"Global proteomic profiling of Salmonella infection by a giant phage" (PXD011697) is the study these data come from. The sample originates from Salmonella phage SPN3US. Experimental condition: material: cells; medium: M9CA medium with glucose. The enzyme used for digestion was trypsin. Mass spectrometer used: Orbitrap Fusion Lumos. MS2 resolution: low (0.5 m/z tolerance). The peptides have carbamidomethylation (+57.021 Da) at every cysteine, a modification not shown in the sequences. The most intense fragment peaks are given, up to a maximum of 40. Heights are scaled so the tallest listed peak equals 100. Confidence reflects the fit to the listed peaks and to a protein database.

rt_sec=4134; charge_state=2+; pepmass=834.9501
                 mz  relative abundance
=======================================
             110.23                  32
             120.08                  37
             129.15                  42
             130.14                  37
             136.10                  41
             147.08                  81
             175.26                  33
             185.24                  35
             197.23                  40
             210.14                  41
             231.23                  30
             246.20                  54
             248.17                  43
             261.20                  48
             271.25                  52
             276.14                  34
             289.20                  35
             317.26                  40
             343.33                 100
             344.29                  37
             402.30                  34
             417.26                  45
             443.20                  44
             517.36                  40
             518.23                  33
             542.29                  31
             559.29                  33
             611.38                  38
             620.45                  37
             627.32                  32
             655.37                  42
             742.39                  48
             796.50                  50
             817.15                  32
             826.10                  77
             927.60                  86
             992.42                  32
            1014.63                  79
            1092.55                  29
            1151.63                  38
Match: [+42.0106]-VFQTHSPVVDSIAVK [high]
Precursor error: -1.6 ppm; Bond coverage: 10 of 14; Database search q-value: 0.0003
Assignments: y1+ 147.08, y2+ 246.20, y3+ 317.26, y5+ 517.36, y9+ 927.60, y10+ 1014.63, y11+ 1151.63, b2+ 289.20, b3+ 417.26, b5+ 655.37, b6+ 742.39, b11++ 620.45, y1-H2O+ 129.15, b2-H2O+ 271.25, a2+ 261.20, a5+ or y12++ 627.32, precursor-H2O++ 826.10, H immonium 110.23, F immonium 120.08